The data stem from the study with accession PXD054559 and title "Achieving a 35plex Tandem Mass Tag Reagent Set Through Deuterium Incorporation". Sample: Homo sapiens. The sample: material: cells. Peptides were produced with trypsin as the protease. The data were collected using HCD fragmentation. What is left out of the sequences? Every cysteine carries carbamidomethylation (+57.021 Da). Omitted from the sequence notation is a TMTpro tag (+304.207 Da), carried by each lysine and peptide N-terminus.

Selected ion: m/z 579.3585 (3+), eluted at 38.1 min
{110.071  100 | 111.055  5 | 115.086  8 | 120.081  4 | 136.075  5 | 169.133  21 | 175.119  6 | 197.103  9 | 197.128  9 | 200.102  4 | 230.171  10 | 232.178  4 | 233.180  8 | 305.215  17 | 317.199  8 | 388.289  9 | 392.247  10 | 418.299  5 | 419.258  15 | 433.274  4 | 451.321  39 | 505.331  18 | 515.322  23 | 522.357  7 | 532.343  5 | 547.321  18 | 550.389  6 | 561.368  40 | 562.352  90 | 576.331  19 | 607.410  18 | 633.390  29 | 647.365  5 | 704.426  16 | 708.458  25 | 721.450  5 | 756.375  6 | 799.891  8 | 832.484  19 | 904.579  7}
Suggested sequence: SLQAQPVTGVK 0.99
Chemical formula: C65[13C]14H136N16[15N]4O22
Calculated monoisotopic mass: 1735.0489 Da
Precursor error: +2.7 ppm
Share of listed intensity explained: 31%
Bond coverage: 9 of 10
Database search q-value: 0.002
Observed mass: 1735.054 Da
Stretches of unproven order: P6-V7
Labelled peaks: {"305.215": "intact tag", "392.247": "b1", "451.321": "y1", "505.331": "b2", "550.389": "y2", "607.410": "y3", "633.390": "b3", "704.426": "b4", "708.458": "y4", "832.484": "b5", "904.579": "y6"}